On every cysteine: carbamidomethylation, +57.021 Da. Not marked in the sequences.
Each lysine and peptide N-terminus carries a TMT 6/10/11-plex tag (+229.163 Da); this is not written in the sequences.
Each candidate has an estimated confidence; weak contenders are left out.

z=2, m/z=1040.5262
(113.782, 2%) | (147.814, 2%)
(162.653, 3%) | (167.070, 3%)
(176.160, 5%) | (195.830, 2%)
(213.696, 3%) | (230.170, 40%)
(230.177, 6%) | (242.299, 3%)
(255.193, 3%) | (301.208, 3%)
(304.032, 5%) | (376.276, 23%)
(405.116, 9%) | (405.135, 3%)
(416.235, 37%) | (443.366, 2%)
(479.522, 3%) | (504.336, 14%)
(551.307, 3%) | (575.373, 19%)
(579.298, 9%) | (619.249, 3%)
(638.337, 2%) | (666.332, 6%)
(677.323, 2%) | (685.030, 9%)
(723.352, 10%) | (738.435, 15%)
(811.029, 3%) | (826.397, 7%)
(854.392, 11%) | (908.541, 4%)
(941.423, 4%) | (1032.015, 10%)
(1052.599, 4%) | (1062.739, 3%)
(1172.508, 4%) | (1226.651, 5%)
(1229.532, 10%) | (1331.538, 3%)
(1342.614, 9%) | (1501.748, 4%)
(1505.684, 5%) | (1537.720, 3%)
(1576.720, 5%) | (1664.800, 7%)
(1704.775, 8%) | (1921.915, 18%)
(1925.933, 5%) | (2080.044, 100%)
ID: ADYSGMSSGSGLYAQK
ID confidence: almost certain
Elemental formula: C84[13C]8H144N20[15N]2O30S | Theoretical neutral mass: 2079.0349 Da | Intensity explained: 77% | Backbone bonds with an ion: 14 of 15 | Source protein: Serpin B13 (SERPINB13, Q9UIV8) | Taxon: Homo sapiens | Observed mass: 2079.038 Da
Identified fragments: y1 +K (376.276), y2 +Q (504.336), y3 +A (575.373), y4 +Y (738.435), y6 +GL (908.541), y8 +GS (1052.599), y10 +SS (1226.651), y13 +SGM (1501.748), b1 +A (301.208), b2 +D (416.235), b3 +Y (579.298), b4 +S (666.332), b5 +G (723.352), b6 +M (854.392), b7 +S (941.423), b10 +SGS (1172.508), b11 +G (1229.532), b12 +L (1342.614), b13 +Y (1505.684), b14 +A (1576.720), b15 +Q (1704.775), a3 (551.307), a4 (638.337), a6 (826.397), parent-NH3 2+ (1032.015), parent (2080.044), whole tag (230.170)

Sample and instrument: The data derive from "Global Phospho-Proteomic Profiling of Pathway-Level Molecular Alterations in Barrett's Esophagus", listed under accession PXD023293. Source species: Homo sapiens. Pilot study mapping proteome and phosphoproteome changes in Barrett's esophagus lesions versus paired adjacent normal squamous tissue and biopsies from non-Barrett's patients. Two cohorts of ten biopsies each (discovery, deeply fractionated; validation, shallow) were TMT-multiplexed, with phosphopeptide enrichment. Recorded for this sample: material: esophageal biopsy; multiplexed: Barrett's esophagus, paired adjacent normal and non-Barrett's control biopsies. enzyme=trypsin. Analysis was carried out on Q Exactive HF-X. Multiply charged fragments may be listed at their singly charged m/z, since the data were charge-deconvoluted.